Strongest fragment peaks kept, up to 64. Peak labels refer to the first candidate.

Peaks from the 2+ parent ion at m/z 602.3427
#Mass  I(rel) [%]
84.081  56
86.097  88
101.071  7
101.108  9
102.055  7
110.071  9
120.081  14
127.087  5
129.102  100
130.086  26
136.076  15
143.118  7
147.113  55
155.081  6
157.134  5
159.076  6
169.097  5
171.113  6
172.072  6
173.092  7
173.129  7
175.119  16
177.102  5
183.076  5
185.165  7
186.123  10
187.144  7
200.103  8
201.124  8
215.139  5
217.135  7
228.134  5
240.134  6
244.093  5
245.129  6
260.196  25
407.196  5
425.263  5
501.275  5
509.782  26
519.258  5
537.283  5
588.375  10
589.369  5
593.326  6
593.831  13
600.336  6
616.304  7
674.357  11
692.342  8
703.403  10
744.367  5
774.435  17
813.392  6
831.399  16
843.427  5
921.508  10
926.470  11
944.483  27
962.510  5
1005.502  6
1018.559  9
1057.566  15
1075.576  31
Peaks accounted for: y1+ at 147.113 | y2+ at 260.196 | y5+ at 588.375 | y6+ at 703.403 | y7+ at 774.435 | y8+ at 921.508 | y9+ at 1018.559 | y9++ at 509.782 | y10+ at 1075.576 | b2+ at 186.123 | b6+ at 616.304 | b7+ at 744.367 | b8+ at 831.399 | b9+ at 944.483 | b10+ at 1057.566 | y1-H2O+ at 129.102 | y1-NH3+ at 130.086 | b2-NH3+ at 169.097 | b8-H2O+ at 813.392 | b8-H2O++ at 407.196 | b9-H2O+ at 926.470 | a1+ at 101.108 | precursor-NH3++ at 593.831 | internal-GP-CO at 127.087 | internal-GP at 155.081 | internal-SL-CO at 173.129 | internal-SL at 201.124 | internal-PF-CO at 217.135 | internal-DQ at 244.093 | internal-PF at 245.129 | K-NH3 immonium at 84.081 | L/I immonium at 86.097 | Q immonium at 101.071 | F immonium at 120.081
Proposed sequence: KGPFADQSLLK
Confidence: 99%
Calculated monoisotopic mass: 1202.6659 Da | Explained intensity: 76% | Bond coverage: 10 of 10 | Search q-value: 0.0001

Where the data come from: The peptides result from digestion with trypsin.